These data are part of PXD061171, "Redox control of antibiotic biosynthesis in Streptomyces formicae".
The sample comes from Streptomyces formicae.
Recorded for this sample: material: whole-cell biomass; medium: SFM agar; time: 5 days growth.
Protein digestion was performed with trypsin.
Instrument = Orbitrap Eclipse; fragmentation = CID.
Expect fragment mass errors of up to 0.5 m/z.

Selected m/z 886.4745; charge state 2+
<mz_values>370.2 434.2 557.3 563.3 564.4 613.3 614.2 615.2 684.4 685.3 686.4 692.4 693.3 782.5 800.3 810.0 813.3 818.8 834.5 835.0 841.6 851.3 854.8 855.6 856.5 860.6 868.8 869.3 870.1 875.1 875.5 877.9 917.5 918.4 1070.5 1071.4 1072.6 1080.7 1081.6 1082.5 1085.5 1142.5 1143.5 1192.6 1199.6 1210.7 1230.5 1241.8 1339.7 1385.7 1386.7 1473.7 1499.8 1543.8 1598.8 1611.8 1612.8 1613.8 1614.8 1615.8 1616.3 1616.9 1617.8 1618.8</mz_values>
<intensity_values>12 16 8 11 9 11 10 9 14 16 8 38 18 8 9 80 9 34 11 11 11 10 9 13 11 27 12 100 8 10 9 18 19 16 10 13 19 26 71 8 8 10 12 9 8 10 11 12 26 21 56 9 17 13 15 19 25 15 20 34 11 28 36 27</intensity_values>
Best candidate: [TMTpro]-EEEPQPLLEEVR
ID confidence: good
Modified residues: a TMTpro tag on the N-terminus
Backbone bonds with an ion: 4 of 11
Protein: histidine kinase (KY5_5540c, A0A291QG70)
Protein positions: 314-325
Taxon: Streptomyces formicae
Peaks accounted for: 855.6 y7, 1080.7 y9, 434.2 b1, 563.3 b2, 692.4 b3, 917.5 b5, 1192.6 y10-NH3, 693.3 b3 iso1